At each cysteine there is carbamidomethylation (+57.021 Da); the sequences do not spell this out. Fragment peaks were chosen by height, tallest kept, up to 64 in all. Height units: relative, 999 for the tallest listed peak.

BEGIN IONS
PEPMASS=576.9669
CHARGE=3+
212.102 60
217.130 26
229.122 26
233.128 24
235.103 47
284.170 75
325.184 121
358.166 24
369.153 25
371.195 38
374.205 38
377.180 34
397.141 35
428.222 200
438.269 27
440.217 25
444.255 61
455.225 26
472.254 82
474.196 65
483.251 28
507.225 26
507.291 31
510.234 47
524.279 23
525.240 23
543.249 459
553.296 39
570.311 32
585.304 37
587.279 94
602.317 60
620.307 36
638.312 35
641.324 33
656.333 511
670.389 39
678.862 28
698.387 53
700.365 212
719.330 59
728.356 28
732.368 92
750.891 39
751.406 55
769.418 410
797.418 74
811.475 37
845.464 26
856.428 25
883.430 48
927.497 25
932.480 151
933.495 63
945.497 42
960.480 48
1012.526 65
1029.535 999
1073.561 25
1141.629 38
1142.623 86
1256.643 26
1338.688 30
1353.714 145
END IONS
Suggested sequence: LDFPNLPYLIDGSHK - near certain, 99%
Mods: none
Calculated monoisotopic mass: 1727.8883 Da
Bond coverage: 11 of 14
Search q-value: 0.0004
Termini: one end was not made by the enzyme
Residues the ladder does not order: L1-D2, G12-S13, H14-K15
Explained peaks: 212.102 is internal PN | 284.170 is y2+ | 325.184 is internal PNL | 374.205 is internal LPY | 428.222 is y4+ | 455.225 is b4-H2O+ | 472.254 is internal FPNL | 474.196 is internal DFPN | 525.240 is y5-H2O+ | 543.249 is y5+ | 585.304 is internal PNLPY | 587.279 is b5+ | 602.317 is internal PYLID | 656.333 is y6+ | 698.387 is internal PNLPYL | 700.365 is b6+ | 750.891 is y13++ | 751.406 is y7-H2O+ | 769.418 is y7+ | 797.418 is b7+ | 932.480 is y8+ | 960.480 is b8+ | 1029.535 is y9+ | 1073.561 is b9+ | 1142.623 is y10+ | 1256.643 is y11+ | 1353.714 is y12+

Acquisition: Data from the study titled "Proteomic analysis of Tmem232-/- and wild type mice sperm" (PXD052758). The biological material was derived from Mus musculus. Sample details: material: sperm from caudal epididymis; time: 8 weeks old; multiplexed genotypes: Tmem232 knockout and wild type. Protease for the digest: trypsin. MS instrument: timsTOF Pro. The software merged each recognised isotope cluster into one peak at charge 1.